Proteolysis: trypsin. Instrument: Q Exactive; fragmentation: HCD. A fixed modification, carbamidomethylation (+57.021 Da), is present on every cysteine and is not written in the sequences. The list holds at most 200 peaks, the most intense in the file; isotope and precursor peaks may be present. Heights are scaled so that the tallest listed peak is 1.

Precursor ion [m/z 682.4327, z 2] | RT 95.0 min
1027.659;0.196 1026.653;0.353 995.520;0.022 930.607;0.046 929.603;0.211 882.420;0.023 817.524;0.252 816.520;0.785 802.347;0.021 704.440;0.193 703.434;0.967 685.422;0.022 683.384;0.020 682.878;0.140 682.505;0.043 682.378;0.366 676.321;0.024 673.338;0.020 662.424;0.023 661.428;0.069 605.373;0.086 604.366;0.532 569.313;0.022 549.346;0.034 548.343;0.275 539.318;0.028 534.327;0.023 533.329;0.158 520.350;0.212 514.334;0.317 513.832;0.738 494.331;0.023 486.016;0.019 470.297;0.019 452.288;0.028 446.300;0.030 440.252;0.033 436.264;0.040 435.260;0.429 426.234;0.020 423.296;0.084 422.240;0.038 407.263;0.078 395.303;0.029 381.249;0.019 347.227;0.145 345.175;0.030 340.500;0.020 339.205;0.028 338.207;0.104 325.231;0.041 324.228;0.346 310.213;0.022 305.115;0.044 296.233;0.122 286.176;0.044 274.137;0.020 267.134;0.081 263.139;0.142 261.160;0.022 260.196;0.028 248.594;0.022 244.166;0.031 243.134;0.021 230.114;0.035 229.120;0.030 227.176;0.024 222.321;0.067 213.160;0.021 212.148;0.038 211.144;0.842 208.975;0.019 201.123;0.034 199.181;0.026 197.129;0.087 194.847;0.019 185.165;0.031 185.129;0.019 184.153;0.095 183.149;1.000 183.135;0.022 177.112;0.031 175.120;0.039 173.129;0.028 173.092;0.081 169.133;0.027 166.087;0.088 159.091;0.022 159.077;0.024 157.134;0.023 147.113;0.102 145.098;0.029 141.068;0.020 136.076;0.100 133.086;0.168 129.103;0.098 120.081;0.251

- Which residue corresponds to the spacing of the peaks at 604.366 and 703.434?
  With a residue mass of 99.068, valine (V) matches the gap of 99.068.

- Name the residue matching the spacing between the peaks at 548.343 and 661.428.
  That is a gap of 113.085, so it matches leucine or isoleucine (L/I) (residue mass 113.084).

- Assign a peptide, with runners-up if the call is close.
  [Gln->pyro-Glu]-QILPLIVASVSIK
Match confidence: 99%
Lower-ranked matches: none

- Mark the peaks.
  {"147.113": "y(1)+", "260.196": "y(2)+", "347.227": "y(3)+", "446.300": "y(4)+", "533.329": "y(5)+", "604.366": "y(6)+", "703.434": "y(7)+", "816.520": "y(8)+", "929.603": "y(9)+", "1026.653": "y(10)+", "513.832": "y(10)++", "338.207": "b(3)+", "435.260": "b(4)+", "548.343": "b(5)+", "661.428": "b(6)+", "129.103": "y(1)-H2O+", "685.422": "y(7)-H2O+", "197.129": "a(2)+", "310.213": "a(3)+", "407.263": "a(4)+", "520.350": "a(5)+", "141.068": "int(AS-H2O)", "159.077": "int(AS)", "173.129": "int(SI-CO)", "183.149": "int(LP-CO)", "185.165": "int(IV-CO)", "199.181": "int(IL-CO)", "201.123": "int(SI)", "211.144": "int(LP)", "213.160": "int(IV)", "227.176": "int(IL)", "324.228": "int(ILP)", "345.175": "int(ASVS)", "423.296": "int(PLIV)", "494.331": "int(PLIVA)", "184.153": "int(LP-CO) M+1", "212.148": "int(LP) M+1", "325.231": "int(ILP) M+1", "436.264": "b(4)+ M+1", "514.334": "y(10)++ M+1", "549.346": "b(5)+ M+1", "605.373": "y(6)+ M+1", "704.440": "y(7)+ M+1", "817.524": "y(8)+ M+1", "930.607": "y(9)+ M+1", "1027.659": "y(10)+ M+1"}